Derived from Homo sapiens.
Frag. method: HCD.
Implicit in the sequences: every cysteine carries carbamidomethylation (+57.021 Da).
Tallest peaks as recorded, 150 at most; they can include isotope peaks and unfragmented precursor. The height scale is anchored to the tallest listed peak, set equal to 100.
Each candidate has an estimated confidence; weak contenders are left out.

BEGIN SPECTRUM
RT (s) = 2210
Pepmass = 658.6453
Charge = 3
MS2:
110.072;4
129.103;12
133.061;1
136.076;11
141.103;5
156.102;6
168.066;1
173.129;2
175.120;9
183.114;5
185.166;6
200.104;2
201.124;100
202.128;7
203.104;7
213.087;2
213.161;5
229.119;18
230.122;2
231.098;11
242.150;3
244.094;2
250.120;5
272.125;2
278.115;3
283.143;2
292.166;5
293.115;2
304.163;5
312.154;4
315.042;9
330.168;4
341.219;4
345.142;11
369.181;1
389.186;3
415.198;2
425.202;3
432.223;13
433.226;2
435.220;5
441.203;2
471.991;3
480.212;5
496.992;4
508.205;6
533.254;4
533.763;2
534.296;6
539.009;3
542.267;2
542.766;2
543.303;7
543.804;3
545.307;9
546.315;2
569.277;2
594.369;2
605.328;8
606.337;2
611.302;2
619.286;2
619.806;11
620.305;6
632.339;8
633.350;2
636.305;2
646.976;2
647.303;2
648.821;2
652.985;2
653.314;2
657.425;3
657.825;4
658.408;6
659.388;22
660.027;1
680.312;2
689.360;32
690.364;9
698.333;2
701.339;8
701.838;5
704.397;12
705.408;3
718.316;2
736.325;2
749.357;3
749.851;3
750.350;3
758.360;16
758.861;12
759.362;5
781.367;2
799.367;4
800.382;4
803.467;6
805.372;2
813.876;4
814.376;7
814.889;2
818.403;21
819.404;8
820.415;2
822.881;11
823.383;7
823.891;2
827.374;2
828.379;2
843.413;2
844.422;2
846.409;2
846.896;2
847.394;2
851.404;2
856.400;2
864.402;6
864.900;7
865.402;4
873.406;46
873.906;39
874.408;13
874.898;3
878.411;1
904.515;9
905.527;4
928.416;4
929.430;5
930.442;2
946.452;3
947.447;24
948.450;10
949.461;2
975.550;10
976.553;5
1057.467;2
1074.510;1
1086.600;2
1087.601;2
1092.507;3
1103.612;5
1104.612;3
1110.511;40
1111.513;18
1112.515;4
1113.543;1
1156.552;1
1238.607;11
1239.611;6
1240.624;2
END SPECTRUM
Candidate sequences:
1) DITENYKYEEGSLQER | very strong
PTMs: none | Formula: C84H128N22O33 | Monoisotopic mass: 1972.9014 Da | Explained intensity: 68% | Cleavages seen: 15 of 15 | Source protein: Protein-glutamine gamma-glutamyltransferase 5 (TGM5, O43548) | Position in protein: 439-454 | Protein's organism: Homo sapiens | Measured neutral mass: 1972.914 Da
Peaks accounted for: 175.120: y1+, 304.163: y2+, 432.223: y3+, 545.307: y4+, 632.339: y5+, 689.360: y6+, 818.403: y7+, 947.447: y8+, 1110.511: y9+, 1238.607: y10+, 619.806: y10++, 701.339: y11++, 758.360: y12++, 822.881: y13++, 873.406: y14++, 620.305: y15+++, 229.119: b2+, 330.168: b3+, 736.325: b6+, 415.198: y3-NH3+, 929.430: y8-H2O+, 1092.507: y9-H2O+, 749.357: y12-H2O++, 749.851: y12-NH3++, 813.876: y13-H2O++, 814.376: y13-NH3++, 312.154: b3-H2O+, 441.203: b4-H2O+, 846.409: b7-H2O+, 827.374: b14-NH3++, 201.124: a2+, 203.104: TE-CO internal, 213.087: TE-H2O internal, 231.098: TE internal, 242.150: LQ internal, 244.094: EN internal, 250.120: NY-CO internal, 278.115: NY internal, 292.166: YK internal, 293.115: YE internal, 345.142: TEN internal, 508.205: TENY internal, 569.277: NYKY internal, 136.076: imm(Y), 202.128: a2+ M+1, 230.122: b2+ M+1, 433.226: y3+ M+1, 546.315: y4+ M+1, 690.364: y6+ M+1, 701.838: y11++ M+1, 750.350: y12-NH3++ M+1, 758.861: y12++ M+1, 759.362: y12++ M+2, 819.404: y7+ M+1, 823.383: y13++ M+1, 823.891: y13++ M+2, 873.906: y14++ M+1, 874.408: y14++ M+2, 948.450: y8+ M+1, 949.461: y8+ M+2, 1111.513: y9+ M+1, 1112.515: y9+ M+2, 1239.611: y10+ M+1, 1240.624: y10+ M+2